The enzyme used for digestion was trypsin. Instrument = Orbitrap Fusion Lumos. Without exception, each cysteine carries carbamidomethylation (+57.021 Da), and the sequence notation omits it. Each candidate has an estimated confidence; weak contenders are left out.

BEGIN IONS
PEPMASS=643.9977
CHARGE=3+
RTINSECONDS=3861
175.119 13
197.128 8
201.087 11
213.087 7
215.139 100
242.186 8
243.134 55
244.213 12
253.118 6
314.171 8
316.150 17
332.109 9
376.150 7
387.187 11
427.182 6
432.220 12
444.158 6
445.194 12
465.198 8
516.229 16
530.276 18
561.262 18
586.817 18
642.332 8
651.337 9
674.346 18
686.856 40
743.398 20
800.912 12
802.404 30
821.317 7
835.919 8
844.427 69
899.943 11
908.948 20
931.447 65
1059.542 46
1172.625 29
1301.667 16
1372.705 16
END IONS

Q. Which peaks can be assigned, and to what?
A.
215.139	a(2)
844.427	y(14)^2
931.447	y(7)
243.134	b(2)
1059.542	y(8)
686.856	y(11)^2
802.404	y(6)
1172.625	y(9)
908.948	y(15)^2
743.398	y(12)^2
674.346	y(5)
530.276	y(8)^2
561.262	y(4)
586.817	y(9)^2
316.150	SDI internal
1301.667	y(10)
1372.705	y(11)
175.119	y(1)
445.194	b(4)
432.220	y(3)
800.912	y(13)^2
201.087	AE internal
387.187	SDIA internal
899.943	y(15)-18^2
332.109	ESD internal
651.337	y(10)^2
314.171	IAE internal
642.332	y(10)-18^2
835.919	y(14)-17^2
242.186	LK internal
427.182	b(4)-18

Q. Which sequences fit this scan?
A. LESDIAELKEQLEQER
Certainty: very strong, 99%

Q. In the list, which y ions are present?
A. y1, y3, y4, y5, y6, y7, y8, y9, y10, y11, y12, y13, y14 and y15.